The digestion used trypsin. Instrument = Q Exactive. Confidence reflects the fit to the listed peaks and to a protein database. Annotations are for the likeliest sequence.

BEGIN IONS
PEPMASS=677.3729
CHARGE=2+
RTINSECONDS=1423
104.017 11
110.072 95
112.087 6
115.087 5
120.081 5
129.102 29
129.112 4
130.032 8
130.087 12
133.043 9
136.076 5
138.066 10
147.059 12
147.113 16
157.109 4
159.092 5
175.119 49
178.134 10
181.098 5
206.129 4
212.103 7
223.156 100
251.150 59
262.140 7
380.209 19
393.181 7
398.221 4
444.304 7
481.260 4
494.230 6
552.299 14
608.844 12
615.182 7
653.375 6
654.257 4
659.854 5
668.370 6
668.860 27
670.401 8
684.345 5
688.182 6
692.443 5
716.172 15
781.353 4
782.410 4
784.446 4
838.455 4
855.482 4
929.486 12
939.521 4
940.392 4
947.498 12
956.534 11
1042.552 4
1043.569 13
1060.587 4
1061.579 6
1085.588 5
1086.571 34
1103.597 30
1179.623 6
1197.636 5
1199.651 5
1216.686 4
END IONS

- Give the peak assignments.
  175.119	y1
444.304	y3
670.401	y5
784.446	y6
855.482	y7
956.534	y8
1103.597	y9
552.299	y9^2+
1216.686	y10
608.844	y10^2+
251.150	b2
398.221	b3
684.345	b6
1179.623	b10
157.109	y1-H2O
653.375	y5-NH3
838.455	y7-NH3
1085.588	y9-H2O
1086.571	y9-NH3
1199.651	y10-NH3
380.209	b3-H2O
481.260	b4-H2O
223.156	a2
668.370	precursor-H2O^2+
668.860	precursor-NH3^2+
212.103	int NP
110.072	imm. H
112.087	imm. R-NH3
120.081	imm. F
129.112	imm. R

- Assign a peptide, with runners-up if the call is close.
  1) HIFTANPELRR 99%

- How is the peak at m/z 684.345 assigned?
  Peak at m/z 684.345, assigned b6: the first 6 residues (HIFTAN), charge 1+.

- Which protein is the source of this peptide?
  Globin domain-containing protein (M513_08748, A0A085N7E6), residues 27 to 37.

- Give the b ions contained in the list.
  b2, b3, b6 and b10.

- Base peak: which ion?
  That peak, m/z 223.156, is a2: the first 2 residues (HI), charge 1+, minus CO.